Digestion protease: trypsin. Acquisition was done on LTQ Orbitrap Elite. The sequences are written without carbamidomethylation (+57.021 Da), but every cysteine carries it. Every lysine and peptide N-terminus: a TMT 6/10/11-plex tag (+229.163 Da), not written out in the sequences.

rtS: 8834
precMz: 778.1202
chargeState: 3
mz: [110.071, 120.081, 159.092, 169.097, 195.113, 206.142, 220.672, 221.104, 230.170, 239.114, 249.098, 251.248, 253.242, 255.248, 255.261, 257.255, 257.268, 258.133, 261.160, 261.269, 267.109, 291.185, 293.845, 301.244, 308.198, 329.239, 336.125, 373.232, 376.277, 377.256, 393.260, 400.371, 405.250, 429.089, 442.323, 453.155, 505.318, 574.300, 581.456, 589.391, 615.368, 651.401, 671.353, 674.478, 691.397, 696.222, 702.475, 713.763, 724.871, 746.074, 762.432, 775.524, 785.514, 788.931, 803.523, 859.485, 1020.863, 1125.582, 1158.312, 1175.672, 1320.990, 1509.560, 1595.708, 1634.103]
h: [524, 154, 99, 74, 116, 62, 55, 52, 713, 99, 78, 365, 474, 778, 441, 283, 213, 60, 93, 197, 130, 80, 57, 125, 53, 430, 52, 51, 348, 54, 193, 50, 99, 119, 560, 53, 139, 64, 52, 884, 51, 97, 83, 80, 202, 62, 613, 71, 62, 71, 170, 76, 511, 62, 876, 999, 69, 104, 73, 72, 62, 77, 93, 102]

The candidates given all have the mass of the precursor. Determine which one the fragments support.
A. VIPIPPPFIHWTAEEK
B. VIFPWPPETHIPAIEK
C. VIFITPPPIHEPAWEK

Pick C, VIFITPPPIHEPAWEK.

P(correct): 99%
Ions assigned:
m/z 376.28: y1 +K
m/z 505.32: y2 +E
m/z 691.40: y3 +W
m/z 762.43: y4 +A
m/z 859.49: y5 +P
m/z 1125.58: y7 +HE
m/z 329.24: b1 +V
m/z 442.32: b2 +I
m/z 589.39: b3 +F
m/z 702.48: b4 +I
m/z 803.52: b5 +T
m/z 785.51: b5-H2O
m/z 301.24: a1
m/z 674.48: a4
m/z 775.52: a5
m/z 169.10: int PA
m/z 195.11: int PP
m/z 239.11: int HE-CO
m/z 249.10: int HE-H2O
m/z 261.16: int IF
m/z 267.11: int HE
m/z 308.20: int PPI
m/z 405.25: int PPPI
m/z 574.30: int PPIHE
m/z 671.35: int PPPIHE
m/z 110.07: H immonium
m/z 120.08: F immonium
m/z 159.09: W immonium
m/z 230.17: cleaved tag